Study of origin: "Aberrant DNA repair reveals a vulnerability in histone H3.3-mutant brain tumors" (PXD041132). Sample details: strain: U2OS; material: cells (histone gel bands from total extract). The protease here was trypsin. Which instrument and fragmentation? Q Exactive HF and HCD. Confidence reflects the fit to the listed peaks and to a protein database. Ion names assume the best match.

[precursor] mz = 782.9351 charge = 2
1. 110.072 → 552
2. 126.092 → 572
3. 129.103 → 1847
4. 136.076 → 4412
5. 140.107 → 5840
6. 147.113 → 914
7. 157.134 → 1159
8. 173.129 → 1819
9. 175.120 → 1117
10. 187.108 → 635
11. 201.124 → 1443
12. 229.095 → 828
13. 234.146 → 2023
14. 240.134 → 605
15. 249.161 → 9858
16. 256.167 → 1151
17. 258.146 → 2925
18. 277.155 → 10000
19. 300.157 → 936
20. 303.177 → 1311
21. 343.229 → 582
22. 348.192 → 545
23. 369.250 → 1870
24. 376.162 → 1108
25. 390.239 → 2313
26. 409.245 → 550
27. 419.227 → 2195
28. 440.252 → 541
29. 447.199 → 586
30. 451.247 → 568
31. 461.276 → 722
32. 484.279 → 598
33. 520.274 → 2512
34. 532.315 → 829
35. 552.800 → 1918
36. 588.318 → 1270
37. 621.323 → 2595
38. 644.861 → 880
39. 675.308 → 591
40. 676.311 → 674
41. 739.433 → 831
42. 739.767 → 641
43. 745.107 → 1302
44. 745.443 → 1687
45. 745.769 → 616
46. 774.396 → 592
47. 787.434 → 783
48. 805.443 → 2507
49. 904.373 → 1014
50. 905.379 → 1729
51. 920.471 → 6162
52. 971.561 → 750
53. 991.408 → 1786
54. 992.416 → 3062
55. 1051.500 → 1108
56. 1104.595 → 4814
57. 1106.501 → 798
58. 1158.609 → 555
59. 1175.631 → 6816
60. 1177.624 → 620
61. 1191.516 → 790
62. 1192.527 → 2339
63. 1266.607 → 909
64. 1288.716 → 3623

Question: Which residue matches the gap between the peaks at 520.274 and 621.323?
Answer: Between the peaks lies a gap of 101.049, matching threonine (T), for which the residue mass is 101.048.

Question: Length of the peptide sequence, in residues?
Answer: A total of 13 residues.

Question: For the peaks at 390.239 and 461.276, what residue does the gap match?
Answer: For a gap of 71.037, the match is alanine (A), with residue mass 71.037.

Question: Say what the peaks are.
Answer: 147.113 = y1, 234.146 = y2, 419.227 = y4, 520.274 = y5, 621.323 = y6, 805.443 = y7, 920.471 = y8, 1104.595 = y9, 552.800 = y9++, 1175.631 = y10, 588.318 = y10++, 1288.716 = y11, 644.861 = y11++, 277.155 = b2, 390.239 = b3, 461.276 = b4, 129.103 = y1-H2O, 787.434 = y7-H2O, 1158.609 = y10-NH3, 249.161 = a2, 256.167 = internal AK(+56.03), 300.157 = internal K(+56.03)D, 348.192 = internal YLA, 369.250 = internal LAK(+56.03), 484.279 = internal K(+56.03)DK(+56.03), 532.315 = internal YLAK(+56.03), 136.076 = Imm-Y

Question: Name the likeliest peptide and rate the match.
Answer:
#1 IYLAK(+56.03)DK(+56.03)TTGQSK 0.90